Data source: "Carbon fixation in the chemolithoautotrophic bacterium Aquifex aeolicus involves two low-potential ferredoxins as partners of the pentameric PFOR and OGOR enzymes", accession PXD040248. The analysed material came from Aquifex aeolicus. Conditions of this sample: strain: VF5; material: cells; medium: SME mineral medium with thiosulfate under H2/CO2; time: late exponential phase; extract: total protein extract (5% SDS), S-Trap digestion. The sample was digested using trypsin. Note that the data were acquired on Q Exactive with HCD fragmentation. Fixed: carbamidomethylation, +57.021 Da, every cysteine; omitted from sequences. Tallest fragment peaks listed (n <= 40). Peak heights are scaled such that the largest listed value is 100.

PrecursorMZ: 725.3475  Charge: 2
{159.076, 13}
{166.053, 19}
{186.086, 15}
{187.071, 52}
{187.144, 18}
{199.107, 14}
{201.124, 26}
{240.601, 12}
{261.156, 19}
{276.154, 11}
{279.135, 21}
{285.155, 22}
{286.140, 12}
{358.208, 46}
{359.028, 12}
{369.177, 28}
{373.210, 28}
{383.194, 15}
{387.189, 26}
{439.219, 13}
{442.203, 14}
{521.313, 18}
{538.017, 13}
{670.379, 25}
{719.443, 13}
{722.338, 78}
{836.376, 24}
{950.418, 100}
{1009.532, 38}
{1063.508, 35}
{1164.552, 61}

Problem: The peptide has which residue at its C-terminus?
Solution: K, that is, lysine.

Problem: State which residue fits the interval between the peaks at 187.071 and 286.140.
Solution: A gap of 99.069 fits valine (V), residue mass 99.068.

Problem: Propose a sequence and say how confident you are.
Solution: GEVTINNPADYEK
How sure: 0.99

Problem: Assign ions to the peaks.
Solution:
ion	m/z
y8	950.42
y6	722.34
y10	1164.55
b2	187.07
y9	1063.51
b4-H2O	369.18
b4	387.19
int. VT	201.12
y7	836.38
y3	439.22
a2	159.08
b3	286.14
y2	276.15

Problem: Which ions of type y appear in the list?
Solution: y2, y3, y6, y7, y8, y9 and y10.

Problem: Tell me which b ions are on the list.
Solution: b2, b3 and b4.

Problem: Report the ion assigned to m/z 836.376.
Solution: The m/z 836.376 peak is y7, meaning the last 7 residues (NPADYEK), charge 1+.